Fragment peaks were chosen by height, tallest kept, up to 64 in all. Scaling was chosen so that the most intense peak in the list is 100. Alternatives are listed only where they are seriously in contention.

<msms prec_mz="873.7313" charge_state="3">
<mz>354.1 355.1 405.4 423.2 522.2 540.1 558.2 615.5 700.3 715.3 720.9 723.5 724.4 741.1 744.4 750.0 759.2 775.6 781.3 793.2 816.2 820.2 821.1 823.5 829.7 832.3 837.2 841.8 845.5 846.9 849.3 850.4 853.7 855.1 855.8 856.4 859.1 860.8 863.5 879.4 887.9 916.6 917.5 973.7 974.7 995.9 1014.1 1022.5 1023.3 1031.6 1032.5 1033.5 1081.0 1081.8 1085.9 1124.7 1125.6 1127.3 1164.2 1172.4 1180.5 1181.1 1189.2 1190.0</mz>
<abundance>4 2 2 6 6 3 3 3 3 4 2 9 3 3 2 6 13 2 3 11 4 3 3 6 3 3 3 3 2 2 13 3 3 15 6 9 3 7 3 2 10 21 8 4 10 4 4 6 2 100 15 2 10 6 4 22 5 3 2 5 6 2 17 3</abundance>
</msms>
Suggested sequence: EIESVDN(deam)GEESSISAGNASADRPQR
Confidence: 0.95
Precursor mass error: +1.1 ppm
Explained intensity: 47%
Cleavages seen: 8 of 24
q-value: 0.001
Organism: Ceratopteris richardii
Observed mass: 2618.172 Da
Ions assigned: 558.2 (b5), 615.5 (y12++), 759.2 (y15++), 793.2 (y23+++), 823.5 (y16++), 887.9 (y17++), 916.6 (y18++), 1031.6 (y20++), 1081.0 (y21++), 1124.7 (y22++ or y11-H2O), 1189.2 (y23++)

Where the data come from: Species of origin: Ceratopteris richardii. The proteins had been digested by trypsin. The instrument was Orbitrap Fusion. Fragment masses are of low resolution, good to about 0.5 m/z.